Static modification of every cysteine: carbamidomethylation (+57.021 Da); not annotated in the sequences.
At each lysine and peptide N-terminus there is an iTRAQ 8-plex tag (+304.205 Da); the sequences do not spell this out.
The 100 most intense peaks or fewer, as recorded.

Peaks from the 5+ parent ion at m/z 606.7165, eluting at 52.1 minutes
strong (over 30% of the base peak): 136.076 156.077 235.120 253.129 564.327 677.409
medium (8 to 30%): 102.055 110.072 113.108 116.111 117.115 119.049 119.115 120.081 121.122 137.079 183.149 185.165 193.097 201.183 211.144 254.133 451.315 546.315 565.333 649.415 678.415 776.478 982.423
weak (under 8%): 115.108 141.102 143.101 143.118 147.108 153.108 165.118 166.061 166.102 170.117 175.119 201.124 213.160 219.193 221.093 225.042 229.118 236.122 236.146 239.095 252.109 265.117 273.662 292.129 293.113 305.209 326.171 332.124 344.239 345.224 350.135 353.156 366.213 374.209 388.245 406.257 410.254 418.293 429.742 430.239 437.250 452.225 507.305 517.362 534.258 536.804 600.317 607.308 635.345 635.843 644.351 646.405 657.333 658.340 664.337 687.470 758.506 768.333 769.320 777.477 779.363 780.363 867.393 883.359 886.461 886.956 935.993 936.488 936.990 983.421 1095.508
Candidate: TTGIVLDSGDGVTHNVPIYEGYALPH
Certainty: confident, 99%
PTMs: only the fixed ones | Formula: C129[13C]7H209N34[15N]O43 | Calculated mass: 3028.5449 Da | Precursor mass error: +0.4 ppm | Intensity explained: 76% | Bonds covered: 13 of 25 | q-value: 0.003 | Cleavage: one end was not made by the enzyme | Stretches of unproven order: L6-N15, P17-E20
Peak labels: immonium E at 102.055 | immonium H at 110.072 | reporter at 113.108 | reporter at 115.108 | reporter at 116.111 | reporter at 117.115 | reporter at 119.115 | reporter at 121.122 | immonium Y at 136.076 | immonium Y 13C at 137.079 | y1 at 156.077 | internal PI-CO at 183.149 | internal IV-CO at 185.165 | internal GY-CO at 193.097 | internal VT at 201.124 | internal PI at 211.144 | internal IV at 213.160 | internal GY at 221.093 | internal LD at 229.118 | y2-H2O at 235.120 | y2-H2O 13C at 236.122 | internal HN at 252.109 | y2 at 253.129 | y2 13C at 254.133 | internal YE-CO at 265.117 | internal GYA at 292.129 | internal YE at 293.113 | intact tag at 305.209 | internal YEG-H2O at 332.124 | internal YEG at 350.135 | internal THN at 353.156 | y3 at 366.213 | internal PIY at 374.209 | b1 at 406.257 | y4 at 437.250 | internal VTHN at 452.225 | b2 at 507.305 | b3-H2O at 546.315 | b3 at 564.327 | b3 13C at 565.333 | y5 at 600.317 | a4 at 649.415 | y6 at 657.333 | y6 13C at 658.340 | b4 at 677.409 | b4 13C at 678.415 | b5 at 776.478 | b5 13C at 777.477 | b15^2 at 886.461 | b15^2 13C at 886.956 | b16^2 at 935.993 | b16^2 13C at 936.488 | b16^2 13C2 at 936.990

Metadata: The proteins underwent trypsin digestion. Which instrument? Q Exactive.